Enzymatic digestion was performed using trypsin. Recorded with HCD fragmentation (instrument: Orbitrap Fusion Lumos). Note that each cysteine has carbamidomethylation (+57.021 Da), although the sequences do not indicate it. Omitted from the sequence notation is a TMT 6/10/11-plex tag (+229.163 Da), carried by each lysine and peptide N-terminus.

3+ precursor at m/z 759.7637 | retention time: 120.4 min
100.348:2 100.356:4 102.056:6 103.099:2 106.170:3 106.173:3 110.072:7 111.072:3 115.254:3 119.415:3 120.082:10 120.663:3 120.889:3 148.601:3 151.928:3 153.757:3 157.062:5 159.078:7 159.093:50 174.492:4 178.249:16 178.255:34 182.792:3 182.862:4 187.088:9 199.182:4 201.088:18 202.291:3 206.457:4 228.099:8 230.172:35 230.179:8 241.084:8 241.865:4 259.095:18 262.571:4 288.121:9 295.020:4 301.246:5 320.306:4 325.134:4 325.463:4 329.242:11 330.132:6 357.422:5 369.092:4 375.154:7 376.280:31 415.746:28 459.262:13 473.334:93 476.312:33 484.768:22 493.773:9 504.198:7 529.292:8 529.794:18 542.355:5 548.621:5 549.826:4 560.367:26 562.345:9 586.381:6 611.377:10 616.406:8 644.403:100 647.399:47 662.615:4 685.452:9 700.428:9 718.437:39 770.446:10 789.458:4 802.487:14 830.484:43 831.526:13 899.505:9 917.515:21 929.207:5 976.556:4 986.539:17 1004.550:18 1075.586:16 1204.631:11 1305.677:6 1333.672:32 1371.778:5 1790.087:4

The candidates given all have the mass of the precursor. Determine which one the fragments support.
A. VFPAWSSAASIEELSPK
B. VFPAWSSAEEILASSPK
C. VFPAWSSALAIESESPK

B; VFPAWSSAEEILASSPK.

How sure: firm
Peaks accounted for:
E immonium: 102.056
F immonium: 120.082
int(SA): 159.078
W immonium: 159.093
int(AE): 201.088
intact tag: 230.172
int(EE-H2O): 241.084
int(EE): 259.095
int(SAE): 288.121
a1: 301.246
b1: 329.242
int(AEE): 330.132
int(SSAE): 375.154
y1: 376.280
y2: 473.334
b2: 476.312
y3-H2O: 542.355
y3: 560.367
a4: 616.406
b4: 644.403
y4: 647.399
y5-H2O: 700.428
y5: 718.437
a5: 802.487
b5: 830.484
y6: 831.526
b6-H2O: 899.505
b6: 917.515
a7: 976.556
b7-H2O: 986.539
b7: 1004.550
b8: 1075.586
b9: 1204.631
a10: 1305.677
b10: 1333.672